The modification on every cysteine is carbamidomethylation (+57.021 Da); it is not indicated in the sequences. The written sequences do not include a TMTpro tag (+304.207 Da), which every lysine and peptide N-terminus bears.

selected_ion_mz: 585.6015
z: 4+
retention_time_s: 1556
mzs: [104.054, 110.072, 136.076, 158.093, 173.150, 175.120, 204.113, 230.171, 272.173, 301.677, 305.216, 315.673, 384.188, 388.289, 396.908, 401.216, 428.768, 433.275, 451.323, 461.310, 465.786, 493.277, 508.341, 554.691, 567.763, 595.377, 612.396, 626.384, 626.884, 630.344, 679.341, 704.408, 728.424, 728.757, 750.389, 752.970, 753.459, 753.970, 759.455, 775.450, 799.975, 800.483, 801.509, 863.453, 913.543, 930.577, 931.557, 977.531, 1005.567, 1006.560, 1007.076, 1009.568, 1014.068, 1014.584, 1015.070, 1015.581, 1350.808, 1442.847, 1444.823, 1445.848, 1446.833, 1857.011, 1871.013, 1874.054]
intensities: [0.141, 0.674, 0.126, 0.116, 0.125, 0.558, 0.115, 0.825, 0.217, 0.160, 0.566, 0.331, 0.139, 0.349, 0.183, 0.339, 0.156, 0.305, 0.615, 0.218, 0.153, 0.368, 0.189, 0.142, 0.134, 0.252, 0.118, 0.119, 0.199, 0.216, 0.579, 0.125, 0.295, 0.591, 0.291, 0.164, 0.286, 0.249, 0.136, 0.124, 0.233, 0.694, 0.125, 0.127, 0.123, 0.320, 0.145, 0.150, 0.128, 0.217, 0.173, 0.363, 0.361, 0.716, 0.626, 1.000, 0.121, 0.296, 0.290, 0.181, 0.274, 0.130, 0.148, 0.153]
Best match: QMDALNKPKPER (0.99)
Molecular formula: C84[13C]21H178N22[15N]6O28S
Error: +6.7 ppm
Matched intensity: 21%
Cleavages seen: 7 of 11
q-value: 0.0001
Species: Mus musculus
Neutral mass: 2338.377 Da
Labelled peaks: y1 +R = 175.120; y3 +PE = 401.216; y5 +PK = 930.577; y5²⁺ = 465.786; b1 +Q = 433.275; b3 +MD = 679.341; b4 +A = 750.389; b5 +L = 863.453; y1-NH3 = 158.093; y3-NH3 = 384.188; y5-NH3 = 913.543; immonium M = 104.054; cleaved tag = 305.216

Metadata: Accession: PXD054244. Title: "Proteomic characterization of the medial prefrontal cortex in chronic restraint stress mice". Species of origin: Mus musculus. Sample details: material: medial prefrontal cortex. Digestion protease: trypsin. Tandem mass spectra were obtained on Orbitrap Fusion Lumos.